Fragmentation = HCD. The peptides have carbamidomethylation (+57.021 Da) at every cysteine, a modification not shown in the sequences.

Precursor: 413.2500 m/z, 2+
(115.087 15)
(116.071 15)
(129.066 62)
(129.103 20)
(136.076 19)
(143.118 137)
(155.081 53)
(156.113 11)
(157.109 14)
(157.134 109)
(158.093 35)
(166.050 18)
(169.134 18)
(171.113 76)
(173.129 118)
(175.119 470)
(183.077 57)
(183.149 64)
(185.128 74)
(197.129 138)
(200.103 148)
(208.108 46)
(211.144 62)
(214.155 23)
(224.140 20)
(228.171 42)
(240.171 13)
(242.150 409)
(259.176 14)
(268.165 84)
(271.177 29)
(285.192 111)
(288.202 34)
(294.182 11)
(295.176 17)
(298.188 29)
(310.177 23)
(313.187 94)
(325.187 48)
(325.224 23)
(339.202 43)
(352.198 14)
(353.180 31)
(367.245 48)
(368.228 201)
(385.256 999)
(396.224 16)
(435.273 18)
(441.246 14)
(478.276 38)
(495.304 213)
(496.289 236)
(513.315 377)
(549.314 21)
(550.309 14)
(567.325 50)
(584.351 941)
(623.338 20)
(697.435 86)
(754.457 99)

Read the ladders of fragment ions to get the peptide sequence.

With m/z 413.2500 and charge 2+, the precursor has a neutral mass of 824.485 Da.

y series, reading in from the C-terminus, initial value water plus a proton (19.018):
y1 175.119: +156.101 = R
y2 288.202: +113.083 = L/I
y3 385.256: +97.054 = P
y4 513.315: +128.059 = Q
y5 584.351: +71.036 = A
y6 697.435: +113.084 = L/I
y7 754.457: +57.022 = G
How far from the last y ion to MH+? 71.04 = A

b series from the N-terminal end, starting value H+ (1.007):
b(n) 129.066: +128.059 = possibly Q, or A + G
b(n) 242.150: +113.084 = L/I
b(n) 313.187: +71.037 = A
b(n) 441.246: +128.059 = Q
Last b ion to whole peptide (MH+, less water): 366.24 = unidentified residues

The sequence assigned to this spectrum is AGLAQPLR, and its computed mass is 824.487 Da. The masses do not tell L from I, so that choice is not read from the ladders.

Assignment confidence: firm, 99%
Peak labels: b2 at 129.066, internal-GL-CO at 143.118, y1-H2O at 157.109, internal-LA-CO at 157.134, y1-NH3 at 158.093, internal-GL at 171.113, y1 at 175.119, internal-PL-CO at 183.149, internal-LA at 185.128, internal-AQ at 200.103, internal-PL at 211.144, a3 at 214.155, b3-H2O at 224.140, b3 at 242.150, y2-NH3 at 271.177, a4 at 285.192, y2 at 288.202, b4-H2O at 295.176, b4 at 313.187, internal-QPL at 339.202, y3-H2O at 367.245, y3-NH3 at 368.228, y3 at 385.256, b5 at 441.246, y4-H2O at 495.304, y4-NH3 at 496.289, y4 at 513.315, y5-NH3 at 567.325, y5 at 584.351, y6 at 697.435, y7 at 754.457